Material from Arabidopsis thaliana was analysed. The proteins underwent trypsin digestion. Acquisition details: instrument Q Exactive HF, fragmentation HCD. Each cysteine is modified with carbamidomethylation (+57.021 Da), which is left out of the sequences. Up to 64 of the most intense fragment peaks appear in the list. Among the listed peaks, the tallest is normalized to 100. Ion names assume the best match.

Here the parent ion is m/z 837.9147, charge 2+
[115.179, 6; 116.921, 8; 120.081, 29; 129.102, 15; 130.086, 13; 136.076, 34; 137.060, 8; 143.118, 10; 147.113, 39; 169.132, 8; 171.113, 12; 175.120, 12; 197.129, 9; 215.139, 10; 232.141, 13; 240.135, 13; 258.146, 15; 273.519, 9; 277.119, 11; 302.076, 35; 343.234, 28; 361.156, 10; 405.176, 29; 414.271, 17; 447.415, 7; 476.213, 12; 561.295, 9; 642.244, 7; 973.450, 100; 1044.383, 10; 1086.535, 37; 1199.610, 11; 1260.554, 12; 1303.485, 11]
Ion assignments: 147.113 y1; 973.450 y9; 1086.535 y10; 1199.610 y11; 277.119 b2; 405.176 b3; 476.213 b4; 129.102 y1-H2O; 130.086 y1-NH3; 120.081 F immonium
Proposed peptides: {"FEQALLPESPTDEAK": "strong"}
Formula: C74H115N17O27; Theoretical neutral mass: 1673.8148 Da; Precursor mass error: +0.0 ppm; Explained intensity: 49%; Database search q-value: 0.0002; Measured neutral mass: 1673.815 Da; Order not shown by the fragments: F1-E2, P7-A14